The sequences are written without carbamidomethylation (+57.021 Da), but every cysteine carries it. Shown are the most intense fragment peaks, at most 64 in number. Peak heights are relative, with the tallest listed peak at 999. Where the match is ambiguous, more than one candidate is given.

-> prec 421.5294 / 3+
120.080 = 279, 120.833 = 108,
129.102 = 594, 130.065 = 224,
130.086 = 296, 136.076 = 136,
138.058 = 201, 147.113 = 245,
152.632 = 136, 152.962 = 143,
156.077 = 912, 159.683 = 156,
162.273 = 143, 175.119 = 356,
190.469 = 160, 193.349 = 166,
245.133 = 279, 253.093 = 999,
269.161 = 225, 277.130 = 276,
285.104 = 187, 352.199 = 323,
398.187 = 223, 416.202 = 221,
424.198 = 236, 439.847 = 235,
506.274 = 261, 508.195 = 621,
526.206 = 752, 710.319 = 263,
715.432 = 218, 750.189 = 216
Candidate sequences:
- HDWSLAHM(ox)IH | very high, 99%
Modifications: oxidation on M8; Precursor mass error: +0.1 ppm; Neutral mass: 1261.566 Da; Peptide ends: one end was not made by the enzyme; Order not fixed by the main ion series: H1-D2, W3-S4, L5-A6
Interpreted peaks:
156.08 → y(1)
245.13 → y(4)-64^2
253.09 → b(2)
269.16 → y(2)
277.13 → y(4)^2
285.10 → internal HM(ox)
352.20 → y(3)-64
398.19 → y(3)-18
416.20 → y(3)
424.20 → b(7)^2
508.20 → b(4)-18
526.21 → b(4)
710.32 → b(6)

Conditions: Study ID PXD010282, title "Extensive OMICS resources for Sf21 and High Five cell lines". The study's record names Spodoptera frugiperda and Trichoplusia ni. Experimental condition: strain: High Five; material: cells; extract: tryptic peptides, high pH reversed-phase prefractionated; method: MaxQuant Andromeda peak list, HCD FTMS. The sample was digested using trypsin. Multiply charged fragments may be listed at their singly charged m/z, since the data were charge-deconvoluted.